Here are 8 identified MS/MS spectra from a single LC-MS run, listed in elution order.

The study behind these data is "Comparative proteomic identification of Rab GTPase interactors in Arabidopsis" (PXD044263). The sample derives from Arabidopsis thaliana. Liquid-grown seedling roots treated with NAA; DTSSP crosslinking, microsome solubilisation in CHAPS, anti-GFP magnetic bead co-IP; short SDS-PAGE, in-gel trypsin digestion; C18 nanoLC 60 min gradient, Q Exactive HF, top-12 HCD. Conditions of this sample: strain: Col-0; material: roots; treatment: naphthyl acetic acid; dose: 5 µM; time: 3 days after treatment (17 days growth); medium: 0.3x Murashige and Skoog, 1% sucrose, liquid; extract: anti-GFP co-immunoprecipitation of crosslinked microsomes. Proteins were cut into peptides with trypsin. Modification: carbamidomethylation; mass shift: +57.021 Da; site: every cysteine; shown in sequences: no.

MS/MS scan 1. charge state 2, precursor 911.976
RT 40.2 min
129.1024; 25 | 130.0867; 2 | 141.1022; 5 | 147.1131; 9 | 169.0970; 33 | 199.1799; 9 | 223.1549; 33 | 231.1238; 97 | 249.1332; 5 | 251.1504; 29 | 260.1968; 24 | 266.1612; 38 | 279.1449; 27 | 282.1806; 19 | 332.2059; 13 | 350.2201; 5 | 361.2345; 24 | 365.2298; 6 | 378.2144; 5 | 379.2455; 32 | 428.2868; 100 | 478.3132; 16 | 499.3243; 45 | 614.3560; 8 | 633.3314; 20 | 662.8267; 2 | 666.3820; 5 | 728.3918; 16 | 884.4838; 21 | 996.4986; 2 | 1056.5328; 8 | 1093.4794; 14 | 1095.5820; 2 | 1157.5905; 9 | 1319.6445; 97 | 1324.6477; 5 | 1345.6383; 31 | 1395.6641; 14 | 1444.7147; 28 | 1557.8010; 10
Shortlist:
* KHIVGMTGDGVNDAPALK 0.99
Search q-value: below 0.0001
Neutral mass: 1821.937 Da
Matched peaks:
  129.1024 y_1-18
  130.0867 y_1-17
  141.1022 internal-AP-28
  147.1131 y_1
  169.0970 internal-AP
  223.1549 internal-HI-28
  249.1332 b_2-17
  251.1504 internal-HI
  260.1968 y_2
  266.1612 b_2
  282.1806 internal-PAL
  350.2201 internal-HIV
  361.2345 b_3-18
  379.2455 b_3
  428.2868 y_4
  478.3132 b_4
  499.3243 y_5
  614.3560 y_6
  662.8267 b_13(2+)
  666.3820 b_6
  728.3918 y_7
  884.4838 y_9
  996.4986 b_10
  1056.5328 y_11
  1095.5820 b_11
  1157.5905 y_12
  1324.6477 b_13
  1345.6383 y_14
  1395.6641 b_14
  1444.7147 y_15
  1557.8010 y_16

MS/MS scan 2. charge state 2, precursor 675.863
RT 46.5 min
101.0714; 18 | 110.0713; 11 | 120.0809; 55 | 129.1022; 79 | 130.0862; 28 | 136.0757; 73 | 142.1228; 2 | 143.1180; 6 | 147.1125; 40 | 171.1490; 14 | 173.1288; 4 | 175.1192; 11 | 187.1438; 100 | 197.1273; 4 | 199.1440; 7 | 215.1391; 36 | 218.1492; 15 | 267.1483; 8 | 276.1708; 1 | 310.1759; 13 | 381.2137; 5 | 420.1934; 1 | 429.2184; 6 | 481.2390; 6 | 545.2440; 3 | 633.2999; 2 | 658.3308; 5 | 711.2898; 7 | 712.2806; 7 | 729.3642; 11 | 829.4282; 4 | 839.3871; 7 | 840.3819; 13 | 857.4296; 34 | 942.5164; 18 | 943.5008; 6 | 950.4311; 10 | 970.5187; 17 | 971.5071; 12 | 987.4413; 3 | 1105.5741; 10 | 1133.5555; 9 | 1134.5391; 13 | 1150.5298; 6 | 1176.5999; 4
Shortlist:
* IRDCLAQLYAK 0.99
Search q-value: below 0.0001
Neutral mass: 1349.711 Da
Matched peaks:
  101.0714 immonium Q
  129.1022 y_1-18
  130.0862 y_1-17
  136.0757 immonium Y
  147.1125 y_1
  218.1492 y_2
  381.2137 y_3
  429.2184 b_7(2+)
  545.2440 b_4
  658.3308 b_5
  729.3642 b_6
  829.4282 a_7
  857.4296 b_7
  942.5164 a_8
  970.5187 b_8
  1105.5741 a_9
  1133.5555 b_9

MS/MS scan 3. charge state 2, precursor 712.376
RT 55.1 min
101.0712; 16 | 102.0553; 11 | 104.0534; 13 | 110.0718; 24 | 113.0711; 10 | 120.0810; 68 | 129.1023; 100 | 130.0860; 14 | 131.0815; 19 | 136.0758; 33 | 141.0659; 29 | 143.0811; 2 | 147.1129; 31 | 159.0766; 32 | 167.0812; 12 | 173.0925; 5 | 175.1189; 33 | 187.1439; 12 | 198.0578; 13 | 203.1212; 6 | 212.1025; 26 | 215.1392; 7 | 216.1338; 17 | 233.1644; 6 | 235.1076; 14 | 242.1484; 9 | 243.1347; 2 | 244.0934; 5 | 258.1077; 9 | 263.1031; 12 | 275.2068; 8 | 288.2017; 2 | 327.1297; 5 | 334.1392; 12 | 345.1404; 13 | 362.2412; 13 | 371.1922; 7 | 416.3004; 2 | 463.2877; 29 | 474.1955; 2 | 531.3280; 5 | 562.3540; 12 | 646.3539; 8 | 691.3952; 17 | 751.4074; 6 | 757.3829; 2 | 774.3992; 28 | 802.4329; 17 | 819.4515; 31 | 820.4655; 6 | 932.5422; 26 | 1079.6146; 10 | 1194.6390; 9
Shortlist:
* GTADFLQEVTSKK 0.99
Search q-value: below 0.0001
Neutral mass: 1422.737 Da
Matched peaks:
  101.0712 immonium Q
  102.0553 immonium E
  120.0810 immonium F
  129.1023 y_1-18
  130.0860 y_1-17
  131.0815 a_2
  141.0659 b_2-18
  147.1129 y_1
  159.0766 b_2
  173.0925 internal-TA
  212.1025 b_3-18
  216.1338 internal-SK
  235.1076 internal-DF-28
  242.1484 internal-LQ
  258.1077 internal-QE
  263.1031 internal-DF
  275.2068 y_2
  327.1297 b_4-18
  334.1392 internal-ADF
  345.1404 b_4
  362.2412 y_3
  371.1922 internal-LQE
  463.2877 y_4
  474.1955 b_5-18
  562.3540 y_5
  691.3952 y_6
  802.4329 y_7-17
  819.4515 y_7
  932.5422 y_8
  1079.6146 y_9
  1194.6390 y_10

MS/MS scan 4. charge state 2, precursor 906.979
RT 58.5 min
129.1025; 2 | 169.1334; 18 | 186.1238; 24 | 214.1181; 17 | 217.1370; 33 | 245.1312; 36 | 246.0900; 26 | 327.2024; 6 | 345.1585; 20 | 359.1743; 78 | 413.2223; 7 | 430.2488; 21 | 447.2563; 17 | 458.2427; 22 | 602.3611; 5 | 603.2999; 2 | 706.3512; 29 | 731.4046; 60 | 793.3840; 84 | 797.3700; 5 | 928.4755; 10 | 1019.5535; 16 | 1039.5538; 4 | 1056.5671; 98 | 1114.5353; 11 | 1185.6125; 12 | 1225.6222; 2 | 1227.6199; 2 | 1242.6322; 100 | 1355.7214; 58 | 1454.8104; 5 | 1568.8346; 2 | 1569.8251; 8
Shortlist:
* IMNVLGEPIDERGEIK 0.99
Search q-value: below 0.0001
Neutral mass: 1811.943 Da
Matched peaks:
  129.1025 y_1-18
  186.1238 internal-NV-28
  214.1181 internal-NV
  217.1370 a_2
  245.1312 b_2
  246.0900 internal-MN
  327.2024 internal-NVL
  345.1585 internal-MNV
  359.1743 b_3
  430.2488 a_4
  458.2427 b_4
  602.3611 y_5
  731.4046 y_6
  1056.5671 y_9
  1185.6125 y_10
  1242.6322 y_11
  1355.7214 y_12
  1568.8346 y_14

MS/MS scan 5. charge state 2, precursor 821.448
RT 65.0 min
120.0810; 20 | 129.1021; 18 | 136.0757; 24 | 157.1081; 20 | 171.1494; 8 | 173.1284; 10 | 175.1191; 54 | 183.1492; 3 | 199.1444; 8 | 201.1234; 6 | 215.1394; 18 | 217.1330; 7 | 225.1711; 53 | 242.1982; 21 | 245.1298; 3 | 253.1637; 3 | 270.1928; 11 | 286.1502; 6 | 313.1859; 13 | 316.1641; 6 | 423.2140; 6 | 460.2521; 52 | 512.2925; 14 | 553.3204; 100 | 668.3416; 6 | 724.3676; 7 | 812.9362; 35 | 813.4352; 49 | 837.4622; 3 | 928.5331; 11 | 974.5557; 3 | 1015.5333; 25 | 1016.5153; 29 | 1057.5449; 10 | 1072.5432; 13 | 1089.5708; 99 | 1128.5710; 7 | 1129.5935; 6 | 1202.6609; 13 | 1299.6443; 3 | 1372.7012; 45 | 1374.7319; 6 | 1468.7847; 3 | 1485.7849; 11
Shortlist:
* RIPFAFLEDIHQR 0.99
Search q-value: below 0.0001
Neutral mass: 1640.881 Da
Matched peaks:
  120.0810 immonium F
  157.1081 y_1-18
  175.1191 y_1
  217.1330 internal-PF-28
  242.1982 a_2
  245.1298 internal-PF
  253.1637 b_2-17
  270.1928 b_2
  286.1502 y_2-17
  316.1641 internal-PFA
  423.2140 y_3-17
  553.3204 y_4
  668.3416 y_5
  812.9362 precursor-17(2+)
  813.4352 precursor-17(2+) isotope
  974.5557 b_8
  1057.5449 y_8
  1072.5432 b_9-17
  1089.5708 b_9
  1128.5710 y_9
  1202.6609 b_10
  1372.7012 y_11
  1485.7849 y_12

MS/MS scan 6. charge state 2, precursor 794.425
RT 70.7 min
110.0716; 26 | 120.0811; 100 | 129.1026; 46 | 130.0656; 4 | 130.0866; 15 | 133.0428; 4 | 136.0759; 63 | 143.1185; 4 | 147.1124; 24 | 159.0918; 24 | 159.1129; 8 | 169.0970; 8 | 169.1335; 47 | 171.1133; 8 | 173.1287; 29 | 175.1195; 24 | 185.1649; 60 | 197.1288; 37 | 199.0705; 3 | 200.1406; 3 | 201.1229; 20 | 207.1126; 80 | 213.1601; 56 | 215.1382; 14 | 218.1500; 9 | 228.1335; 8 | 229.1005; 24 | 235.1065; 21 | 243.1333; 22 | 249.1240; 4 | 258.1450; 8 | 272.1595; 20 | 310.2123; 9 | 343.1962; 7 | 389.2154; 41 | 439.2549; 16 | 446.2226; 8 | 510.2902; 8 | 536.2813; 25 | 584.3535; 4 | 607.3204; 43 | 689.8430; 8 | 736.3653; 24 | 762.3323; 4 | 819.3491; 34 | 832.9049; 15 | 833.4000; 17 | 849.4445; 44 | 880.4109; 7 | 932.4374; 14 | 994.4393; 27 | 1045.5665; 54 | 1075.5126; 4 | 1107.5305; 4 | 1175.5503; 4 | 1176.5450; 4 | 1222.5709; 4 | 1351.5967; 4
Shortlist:
* VLESNPVLEAFGNAK 0.99
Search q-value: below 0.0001
Neutral mass: 1586.835 Da
Matched peaks:
  120.0811 immonium F
  129.1026 y_1-18
  130.0866 y_1-17
  147.1124 y_1
  169.1335 internal-PV-28
  185.1649 a_2
  197.1288 internal-PV
  200.1406 y_2-18
  201.1229 y_2-17
  213.1601 b_2
  215.1382 internal-LE-28
  218.1500 y_2
  243.1333 internal-LE
  310.2123 internal-PVL
  389.2154 y_4
  439.2549 internal-PVLE
  510.2902 internal-PVLEA
  536.2813 y_5
  607.3204 y_6
  736.3653 y_7
  849.4445 y_8
  1045.5665 y_10

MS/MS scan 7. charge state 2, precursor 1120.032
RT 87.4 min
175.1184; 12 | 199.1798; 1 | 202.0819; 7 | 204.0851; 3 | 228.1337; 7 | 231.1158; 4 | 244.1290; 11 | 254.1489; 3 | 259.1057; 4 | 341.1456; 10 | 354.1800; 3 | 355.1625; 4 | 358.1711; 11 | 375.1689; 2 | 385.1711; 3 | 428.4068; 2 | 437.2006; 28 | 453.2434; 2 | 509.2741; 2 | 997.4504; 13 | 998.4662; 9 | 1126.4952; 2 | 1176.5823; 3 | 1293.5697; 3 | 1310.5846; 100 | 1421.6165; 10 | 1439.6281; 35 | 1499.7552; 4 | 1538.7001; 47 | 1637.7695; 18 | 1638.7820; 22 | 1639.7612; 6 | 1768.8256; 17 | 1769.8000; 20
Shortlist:
* LNSGVMVVEPSEALFNDMMR 0.99
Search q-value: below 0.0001
Neutral mass: 2238.049 Da
Matched peaks:
  175.1184 y_1
  202.0819 internal-NS
  228.1337 b_2
  231.1158 internal-VM
  244.1290 internal-SGV
  259.1057 internal-NSG
  354.1800 b_4-18
  355.1625 b_4-17
  358.1711 internal-NSGV
  375.1689 internal-SGVM
  385.1711 internal-PSEA
  437.2006 y_3
  453.2434 b_5-18
  997.4504 y_8
  1126.4952 y_9
  1293.5697 y_11-17
  1310.5846 y_11
  1421.6165 y_12-18
  1439.6281 y_12
  1538.7001 y_13
  1637.7695 y_14
  1638.7820 y_14 isotope
  1768.8256 y_15

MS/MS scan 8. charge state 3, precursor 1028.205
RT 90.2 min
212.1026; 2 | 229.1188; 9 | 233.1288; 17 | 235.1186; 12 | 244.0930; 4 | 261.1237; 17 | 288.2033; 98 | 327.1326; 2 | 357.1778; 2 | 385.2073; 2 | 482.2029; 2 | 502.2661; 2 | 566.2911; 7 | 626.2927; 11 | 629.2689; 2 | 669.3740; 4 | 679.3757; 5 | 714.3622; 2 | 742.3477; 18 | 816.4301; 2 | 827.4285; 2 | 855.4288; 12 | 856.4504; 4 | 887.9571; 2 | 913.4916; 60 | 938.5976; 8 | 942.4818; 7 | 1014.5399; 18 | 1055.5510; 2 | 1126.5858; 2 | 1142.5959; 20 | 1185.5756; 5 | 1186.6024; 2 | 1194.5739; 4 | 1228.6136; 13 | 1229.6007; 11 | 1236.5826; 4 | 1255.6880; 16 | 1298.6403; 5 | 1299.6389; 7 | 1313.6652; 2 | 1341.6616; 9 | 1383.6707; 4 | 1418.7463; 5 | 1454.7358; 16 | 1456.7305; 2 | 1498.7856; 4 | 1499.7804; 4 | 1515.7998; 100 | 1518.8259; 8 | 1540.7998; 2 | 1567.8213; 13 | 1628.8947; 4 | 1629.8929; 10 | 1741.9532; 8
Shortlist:
* GVLDQTVGEGTHFLIPYLQTPHIYDIR 0.99
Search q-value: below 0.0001
Neutral mass: 3081.593 Da
Matched peaks:
  229.1188 internal-LD
  233.1288 internal-PY-28
  235.1186 internal-PH
  244.0930 internal-DQ
  261.1237 internal-PY
  288.2033 y_2
  357.1778 internal-LDQ
  385.2073 b_4
  502.2661 internal-PYLQ
  566.2911 y_4
  626.2927 internal-PHIYD
  679.3757 y_5
  816.4301 y_6
  913.4916 y_7
  1014.5399 y_8
  1055.5510 y_17-17(2+)
  1142.5959 y_9
  1194.5739 b_12
  1255.6880 y_10
  1341.6616 b_13
  1418.7463 y_11
  1454.7358 b_14
  1498.7856 y_12-17
  1499.7804 y_12-17 isotope
  1515.7998 y_12
  1567.8213 b_15
  1628.8947 y_13
  1741.9532 y_14